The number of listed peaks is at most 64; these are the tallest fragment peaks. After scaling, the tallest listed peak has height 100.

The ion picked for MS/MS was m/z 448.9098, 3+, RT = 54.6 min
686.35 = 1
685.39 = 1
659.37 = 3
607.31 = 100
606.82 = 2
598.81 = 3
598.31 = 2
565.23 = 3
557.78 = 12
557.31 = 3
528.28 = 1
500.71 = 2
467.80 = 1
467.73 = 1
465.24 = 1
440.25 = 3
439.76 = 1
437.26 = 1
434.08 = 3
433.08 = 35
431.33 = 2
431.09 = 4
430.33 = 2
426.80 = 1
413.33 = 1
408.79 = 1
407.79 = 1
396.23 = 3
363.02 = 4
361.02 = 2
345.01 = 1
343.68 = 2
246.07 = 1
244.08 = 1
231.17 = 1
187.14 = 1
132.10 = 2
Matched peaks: 132.10 (y1), 231.17 (y2), 343.68 (b5++), 465.24 (b7++), 557.31 (b4), 557.78 (b9++), 598.31 (b10-H2O++), 598.81 (b10-NH3++), 607.31 (b10++), 659.37 (y6), 686.35 (b5)
Best hit: KEWLEDKGQVL - 0.99
Formula: C61H97N15O19; Calculated mass: 1343.7085 Da; From protein: Lupus La protein (SSB, P05455); Protein positions: 128-138; Order not shown by the fragments: K1-L4, D6-K7, G8-Q9

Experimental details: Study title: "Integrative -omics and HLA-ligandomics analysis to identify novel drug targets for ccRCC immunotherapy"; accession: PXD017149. Sample from Homo sapiens. Sample conditions: material: tumor tissue; clinical group: clear cell renal cell carcinoma; extract: HLA class I peptides (W6/32 immunoprecipitation). Keep in mind that nobody digested this sample with a protease before measuring it. Instrument: LTQ Orbitrap, CID.